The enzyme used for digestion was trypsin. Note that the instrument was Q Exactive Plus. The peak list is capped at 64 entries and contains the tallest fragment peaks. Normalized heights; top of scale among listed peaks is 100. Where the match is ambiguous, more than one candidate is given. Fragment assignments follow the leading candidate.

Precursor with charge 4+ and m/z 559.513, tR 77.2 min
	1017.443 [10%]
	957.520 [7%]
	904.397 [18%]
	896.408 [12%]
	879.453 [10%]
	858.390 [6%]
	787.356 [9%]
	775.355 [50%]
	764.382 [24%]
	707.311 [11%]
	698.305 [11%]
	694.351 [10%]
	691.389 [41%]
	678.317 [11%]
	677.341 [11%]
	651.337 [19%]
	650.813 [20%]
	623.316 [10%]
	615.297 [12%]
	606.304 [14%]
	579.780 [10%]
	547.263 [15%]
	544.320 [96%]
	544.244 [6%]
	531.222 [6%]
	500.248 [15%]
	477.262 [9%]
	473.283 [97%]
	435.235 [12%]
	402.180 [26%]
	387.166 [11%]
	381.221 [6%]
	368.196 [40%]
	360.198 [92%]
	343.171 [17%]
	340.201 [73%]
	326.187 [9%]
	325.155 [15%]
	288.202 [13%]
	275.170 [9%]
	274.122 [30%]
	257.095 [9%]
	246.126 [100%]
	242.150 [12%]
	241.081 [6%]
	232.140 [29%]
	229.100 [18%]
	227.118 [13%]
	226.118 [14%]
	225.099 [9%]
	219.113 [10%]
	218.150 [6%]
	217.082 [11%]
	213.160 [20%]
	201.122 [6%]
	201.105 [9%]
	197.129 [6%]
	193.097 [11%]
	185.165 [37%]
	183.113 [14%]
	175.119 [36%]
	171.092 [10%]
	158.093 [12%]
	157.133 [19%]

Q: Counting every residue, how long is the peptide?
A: 19 residues.

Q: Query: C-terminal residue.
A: The residue is arginine (R).

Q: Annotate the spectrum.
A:
y1 175.12
y2 232.14
y3 360.20
y4 473.28
y5 544.32
y6 691.39
b2 274.12
b3 402.18
b4 531.22
b12++ 707.31
y1-NH3 158.09
y3-NH3 343.17
b12-H2O++ 698.31
a2 246.13
int(SE) 217.08
int(FA) 219.11
int(HS) 225.10
int(LQ) 242.15

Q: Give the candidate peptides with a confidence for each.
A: C[+57.0215]LQEAENKHSESMFALQGR (99%)

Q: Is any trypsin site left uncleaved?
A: Yes, 1: after K8.

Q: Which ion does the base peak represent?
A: m/z 246.126 is due to a2, that is, the first 2 residues (CL), charge 1+, minus CO.

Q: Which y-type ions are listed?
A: y1, y2, y3, y4, y5 and y6.

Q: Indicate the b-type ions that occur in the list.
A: b2, b3, b4 and b12.